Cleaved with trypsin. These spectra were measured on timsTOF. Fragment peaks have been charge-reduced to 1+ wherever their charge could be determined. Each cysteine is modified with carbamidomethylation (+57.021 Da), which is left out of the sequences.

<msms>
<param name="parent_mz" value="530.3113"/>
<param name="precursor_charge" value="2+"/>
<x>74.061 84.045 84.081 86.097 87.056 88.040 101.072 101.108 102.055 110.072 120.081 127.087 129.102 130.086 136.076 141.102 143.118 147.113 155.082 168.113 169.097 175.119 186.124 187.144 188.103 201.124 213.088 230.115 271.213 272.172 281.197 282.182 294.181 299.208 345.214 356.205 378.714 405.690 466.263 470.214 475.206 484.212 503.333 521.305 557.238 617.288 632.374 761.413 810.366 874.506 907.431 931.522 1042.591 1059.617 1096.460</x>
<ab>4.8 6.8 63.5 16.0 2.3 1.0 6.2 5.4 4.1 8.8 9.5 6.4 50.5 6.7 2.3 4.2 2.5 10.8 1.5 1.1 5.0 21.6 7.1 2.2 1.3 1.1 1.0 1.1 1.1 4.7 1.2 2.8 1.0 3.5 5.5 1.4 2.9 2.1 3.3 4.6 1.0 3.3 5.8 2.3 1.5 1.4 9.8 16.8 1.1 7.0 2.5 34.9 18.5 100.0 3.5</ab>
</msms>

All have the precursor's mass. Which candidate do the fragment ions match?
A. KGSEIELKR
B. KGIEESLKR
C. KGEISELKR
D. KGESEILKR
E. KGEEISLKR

Option: B; peptide: KGIEESLKR.

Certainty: almost certain
Labelled peaks: 84.05 [immonium E-H2O], 84.08 [immonium K-NH3], 86.10 [immonium L/I], 101.11 [a1], 102.06 [immonium E], 168.11 [b2-H2O], 169.10 [b2-NH3], 175.12 [y1], 186.12 [b2], 271.21 [a3], 281.20 [b3-H2O], 282.18 [b3-NH3], 299.21 [b3], 466.26 [y8^2], 503.33 [y4], 521.31 [precursor-H2O^2], 632.37 [y5], 761.41 [y6], 874.51 [y7], 931.52 [y8], 1059.62 [precursor]